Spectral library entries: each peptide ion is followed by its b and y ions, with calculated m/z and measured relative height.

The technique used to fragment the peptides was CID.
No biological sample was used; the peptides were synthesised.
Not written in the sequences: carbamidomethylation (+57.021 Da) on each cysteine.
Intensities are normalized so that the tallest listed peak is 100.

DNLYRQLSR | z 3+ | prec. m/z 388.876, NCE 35
175.1190	8	y1
188.1212	2	y3²⁺
230.0771	35	b2
252.1505	2	y4²⁺
262.1510	24	y2
330.2010	63	y5²⁺
331.6665	25	b5²⁺
343.1612	16	b3
375.2350	21	y3
395.6957	3	b6²⁺
411.7327	96	y6²⁺
452.2378	10	b7²⁺
468.2747	100	y7²⁺
495.7538	1	b8²⁺
503.2936	11	y4
506.2245	3	b4
525.2961	5	y8²⁺
659.3947	1	y5
662.3256	1	b5
790.3842	1	b6

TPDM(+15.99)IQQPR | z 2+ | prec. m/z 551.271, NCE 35
175.1190	4	y1
199.1077	7	b2
272.1717	60	y2
314.1347	9	b3
321.1901	1	y5²⁺
394.7078	3	y6²⁺
400.2303	56	y3
452.2213	15	y7²⁺
461.1701	15	b4
500.7477	100	y8²⁺
528.2889	65	y4
574.2542	18	b5
641.3729	40	y5
702.3127	19	b6
788.4083	21	y6
830.3713	29	b7
903.4353	32	y7
927.4241	2	b8
1000.4880	2	y8

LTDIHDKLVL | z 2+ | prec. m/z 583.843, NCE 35
215.1390	2	b2
231.1703	3	y2
294.1918	1	y5²⁺
330.1660	3	b3
344.2544	1	y3
348.1716	1	b6²⁺
362.7213	1	y6²⁺
412.2191	1	b7²⁺
419.2633	2	y7²⁺
443.2500	2	b4
468.7611	13	b8²⁺
472.3493	1	y4
476.7767	6	y8²⁺
518.2953	100	b9²⁺
527.3006	7	y9²⁺
587.3763	1	y5
695.3359	2	b6
724.4352	7	y6
823.4308	4	b7
837.5193	2	y7
936.5149	11	b8
952.5462	2	y8
1035.5834	4	b9
1053.5939	1	y9

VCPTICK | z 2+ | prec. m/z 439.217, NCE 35
147.1128	1	y1
260.1064	43	b2
261.1412	3	y4²⁺
307.1435	1	y2
309.6676	1	y5²⁺
357.1591	1	b3
389.6830	4	y6²⁺
420.2275	1	y3
458.2068	1	b4
521.2752	1	y4
571.2908	1	b5
618.3279	100	y5
731.3215	1	b6
778.3586	1	y6

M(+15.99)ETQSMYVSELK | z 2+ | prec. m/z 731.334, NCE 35
260.1969	17	y2
277.0853	36	b2
378.1329	20	b3
389.2395	9	y3
435.2255	2	y7²⁺
476.2715	74	y4
506.1915	17	b4
575.3399	56	y5
593.2236	32	b5
593.2946	32	y10²⁺
724.2640	11	b6
738.4033	50	y6
869.4437	48	y7
887.3274	29	b7
956.4758	100	y8
986.3958	33	b8
1073.4279	9	b9
1084.5343	58	y9
1185.5820	80	y10
1202.4705	10	b10
1314.6246	19	y11
1315.5544	21	b11

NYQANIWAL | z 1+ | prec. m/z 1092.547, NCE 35
389.2183	1	y3
406.1721	4	b3
477.2092	3	b4
502.3024	1	y4
591.2521	5	b5
616.3453	4	y5
687.3824	45	y6
704.3362	58	b6
815.4410	7	y7
890.4155	55	b7
961.4526	100	b8
978.5043	3	y8

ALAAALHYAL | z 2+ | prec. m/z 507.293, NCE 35
185.1284	11	b2
203.1390	3	y2
256.1656	9	b3
327.2027	8	b4
344.1949	1	y6²⁺
366.2024	6	y3
379.7134	1	y7²⁺
398.2398	16	b5
406.2267	12	b8²⁺
415.2320	8	y8²⁺
441.7452	100	b9²⁺
503.2613	1	y4
511.3239	1	b6
616.3453	14	y5
648.3828	10	b7
687.3824	15	y6
758.4196	12	y7
811.4461	14	b8
829.4567	35	y8
882.4832	92	b9
942.5407	1	y9